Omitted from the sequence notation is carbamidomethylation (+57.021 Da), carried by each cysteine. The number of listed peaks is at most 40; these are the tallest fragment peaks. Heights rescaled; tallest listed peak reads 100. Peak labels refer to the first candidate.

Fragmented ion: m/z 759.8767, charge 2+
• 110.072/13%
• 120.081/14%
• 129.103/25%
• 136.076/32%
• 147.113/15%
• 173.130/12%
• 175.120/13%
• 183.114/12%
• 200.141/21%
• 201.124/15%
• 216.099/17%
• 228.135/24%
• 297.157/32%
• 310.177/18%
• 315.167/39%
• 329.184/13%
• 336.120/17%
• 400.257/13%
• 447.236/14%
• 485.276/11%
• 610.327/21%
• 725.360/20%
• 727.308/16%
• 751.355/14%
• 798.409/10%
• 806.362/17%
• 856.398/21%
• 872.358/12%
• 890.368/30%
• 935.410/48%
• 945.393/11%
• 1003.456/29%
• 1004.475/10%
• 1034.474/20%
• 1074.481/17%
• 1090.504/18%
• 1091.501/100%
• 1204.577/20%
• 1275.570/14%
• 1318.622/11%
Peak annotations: 147.113: y1 +K; 310.177: y2 +Y; 447.236: y3 +H; 806.362: y6 +NMN; 935.410: y7 +E; 1034.474: y8 +V; 1091.501: y9 +G; 1204.577: y10 +L; 1318.622: y11 +N; 201.124: b2 +VT; 315.167: b3 +N; 485.276: b5 +LG; 129.103: y1-H2O; 1074.481: y9-NH3; 183.114: b2-H2O; 297.157: b3-H2O; 173.130: a2; 751.355: p-NH3 2+; 200.141: int(NL-CO); 216.099: int(TN); 228.135: int(NL); 329.184: int(TNL); 110.072: imm H; 136.076: imm Y
Possible peptides:
* VTNLGVENMNHYK: 99%
Modifications: none
Chemical formula: C65H103N19O21S
Calculated monoisotopic mass: 1517.7297 Da
Precursor error: +6.0 ppm
Source protein: Tyrosine-protein phosphatase non-receptor type 9 (PTPN9, P43378)
Protein positions: 431-443
Organism: Homo sapiens
Observed mass: 1517.739 Da
Order not shown by the fragments: V1-T2, N8-N10

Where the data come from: Source species: Homo sapiens. The experiment used HCD for fragmentation.